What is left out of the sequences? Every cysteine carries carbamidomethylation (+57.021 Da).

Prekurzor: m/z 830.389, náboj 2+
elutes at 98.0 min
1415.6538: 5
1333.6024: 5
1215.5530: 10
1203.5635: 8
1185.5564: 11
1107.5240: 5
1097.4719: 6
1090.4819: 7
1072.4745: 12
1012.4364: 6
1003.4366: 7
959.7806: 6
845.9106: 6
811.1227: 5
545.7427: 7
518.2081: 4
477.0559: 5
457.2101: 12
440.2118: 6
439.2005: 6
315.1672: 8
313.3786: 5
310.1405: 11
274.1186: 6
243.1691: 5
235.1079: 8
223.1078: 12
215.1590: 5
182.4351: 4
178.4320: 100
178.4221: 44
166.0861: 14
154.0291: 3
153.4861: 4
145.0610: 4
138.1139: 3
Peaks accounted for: 166.0861 = y1; 223.1078 = y2; 310.1405 = y3; 457.2101 = y4; 315.1672 = b3; 1003.4366 = b10; 1090.4819 = b11; 1203.5635 = b12; 439.2005 = y4-18; 1072.4745 = b11-18; 1185.5564 = b12-18; 1333.6024 = b13-17
Matches:
1. NSLLGM[Oxidation]EGANSIFSGF	90%
PTMs: oxidation on M6
Calculated mass: 1658.7610 Da
Explained intensity: 30%
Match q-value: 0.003
From protein: Complement C1q subcomponent subunit B (C1QB, P02746)
Position in protein: 230-245
Taxon: Homo sapiens
Neutral mass: 1658.763 Da
Specificity: one end was not made by the enzyme
Residues the ladder does not order: N1-L3, L4-N10

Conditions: The sample material stems from Homo sapiens. Sample details: material: synovial fluid, immunoprecipitated; clinical group: rheumatoid arthritis. Protease used: trypsin. Fragmentation was carried out by HCD, with Orbitrap Fusion Lumos as the instrument.